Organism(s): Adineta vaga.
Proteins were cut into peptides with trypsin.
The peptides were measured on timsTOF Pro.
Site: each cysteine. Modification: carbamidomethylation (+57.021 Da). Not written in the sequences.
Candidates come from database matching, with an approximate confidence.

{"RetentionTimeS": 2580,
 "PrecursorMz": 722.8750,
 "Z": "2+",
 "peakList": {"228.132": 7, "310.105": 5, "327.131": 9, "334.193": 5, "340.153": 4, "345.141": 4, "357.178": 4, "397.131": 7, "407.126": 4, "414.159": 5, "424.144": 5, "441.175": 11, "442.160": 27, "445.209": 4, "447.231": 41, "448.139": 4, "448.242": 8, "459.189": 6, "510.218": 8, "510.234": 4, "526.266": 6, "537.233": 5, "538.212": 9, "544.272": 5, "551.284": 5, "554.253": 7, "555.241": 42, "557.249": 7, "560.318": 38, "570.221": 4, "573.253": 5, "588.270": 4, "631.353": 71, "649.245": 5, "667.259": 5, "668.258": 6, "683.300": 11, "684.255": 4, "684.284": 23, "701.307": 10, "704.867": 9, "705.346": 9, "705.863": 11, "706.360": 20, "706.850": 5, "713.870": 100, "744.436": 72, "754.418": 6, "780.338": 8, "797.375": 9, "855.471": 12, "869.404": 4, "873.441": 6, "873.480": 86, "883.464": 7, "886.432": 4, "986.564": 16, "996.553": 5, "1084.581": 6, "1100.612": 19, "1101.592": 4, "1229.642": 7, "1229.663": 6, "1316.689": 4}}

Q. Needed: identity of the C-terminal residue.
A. Residue: arginine (R).

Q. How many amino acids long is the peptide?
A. The peptide has 13 residues.

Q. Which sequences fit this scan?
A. {"QSENLELAINSAR": "99%"}

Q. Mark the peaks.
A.
- 447.23: y4
- 560.32: y5
- 631.35: y6
- 744.44: y7
- 873.48: y8
- 986.56: y9
- 1100.61: y10
- 1229.64: y11
- 1316.69: y12
- 345.14: b3
- 459.19: b4
- 701.31: b6
- 855.47: y8-H2O
- 327.13: b3-H2O
- 441.18: b4-H2O
- 442.16: b4-NH3
- 554.25: b5-H2O
- 555.24: b5-NH3
- 683.30: b6-H2O
- 684.28: b6-NH3
- 797.38: b7-NH3
- 713.87: precursor-H2O++
- 228.13: int(NL)
- 357.18: int(ENL)